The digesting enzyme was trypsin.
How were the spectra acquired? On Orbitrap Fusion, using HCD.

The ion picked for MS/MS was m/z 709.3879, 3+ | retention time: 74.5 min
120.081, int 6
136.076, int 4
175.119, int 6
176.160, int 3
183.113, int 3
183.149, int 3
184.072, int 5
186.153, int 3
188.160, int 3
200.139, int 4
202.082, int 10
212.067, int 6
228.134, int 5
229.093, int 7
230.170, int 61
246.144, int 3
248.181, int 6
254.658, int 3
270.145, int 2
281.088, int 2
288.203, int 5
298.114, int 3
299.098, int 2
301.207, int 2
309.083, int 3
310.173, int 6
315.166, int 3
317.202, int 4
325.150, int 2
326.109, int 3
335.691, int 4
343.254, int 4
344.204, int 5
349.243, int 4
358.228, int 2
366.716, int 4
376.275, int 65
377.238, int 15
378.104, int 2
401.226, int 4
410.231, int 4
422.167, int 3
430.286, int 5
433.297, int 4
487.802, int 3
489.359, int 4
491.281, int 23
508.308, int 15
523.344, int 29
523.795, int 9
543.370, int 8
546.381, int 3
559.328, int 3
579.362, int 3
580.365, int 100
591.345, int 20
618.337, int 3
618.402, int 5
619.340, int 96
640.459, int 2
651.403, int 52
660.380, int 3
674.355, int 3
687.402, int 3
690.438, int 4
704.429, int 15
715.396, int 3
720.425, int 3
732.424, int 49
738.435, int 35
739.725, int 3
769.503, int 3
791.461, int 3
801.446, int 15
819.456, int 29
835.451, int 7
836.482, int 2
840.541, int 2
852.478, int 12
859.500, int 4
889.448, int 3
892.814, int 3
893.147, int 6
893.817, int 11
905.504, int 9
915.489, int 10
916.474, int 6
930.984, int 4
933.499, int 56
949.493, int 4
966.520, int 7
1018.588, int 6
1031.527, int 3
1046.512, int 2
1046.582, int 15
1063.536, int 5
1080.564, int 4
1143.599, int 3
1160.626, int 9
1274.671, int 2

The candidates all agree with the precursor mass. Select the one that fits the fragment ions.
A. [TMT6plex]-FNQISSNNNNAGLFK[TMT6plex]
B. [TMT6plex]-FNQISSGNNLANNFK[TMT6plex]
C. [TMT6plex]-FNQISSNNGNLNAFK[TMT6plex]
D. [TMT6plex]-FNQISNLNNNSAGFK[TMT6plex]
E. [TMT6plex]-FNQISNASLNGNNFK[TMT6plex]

D = [TMT6plex]-FNQISNLNNNSAGFK[TMT6plex]. b and y ions with a match: 7 for A, 7 for B, 7 for C, 17 for D and 8 for E.

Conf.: 99%
Assignments:
376.28 → y1
523.34 → y2
580.37 → y3
651.40 → y4
738.44 → y5
852.48 → y6
966.52 → y7
1080.56 → y8
377.24 → b1
491.28 → b2
619.34 → b3
732.42 → b4
819.46 → b5
933.50 → b6
1046.58 → b7
1160.63 → b8
1274.67 → b9
720.43 → y5-18
835.45 → y6-17
949.49 → y7-17
1063.54 → y8-17
715.40 → b4-17
801.45 → b5-18
915.49 → b6-18
916.47 → b6-17
1143.60 → b8-17
349.24 → a1
591.35 → a3
704.43 → a4
791.46 → a5
905.50 → a6
1018.59 → a7
184.07 → int(SN-18)
200.14 → int(NL-28)
202.08 → int(SN)
228.13 → int(NL)
229.09 → int(NN)
315.17 → int(ISN)
120.08 → F immonium
230.17 → cleaved tag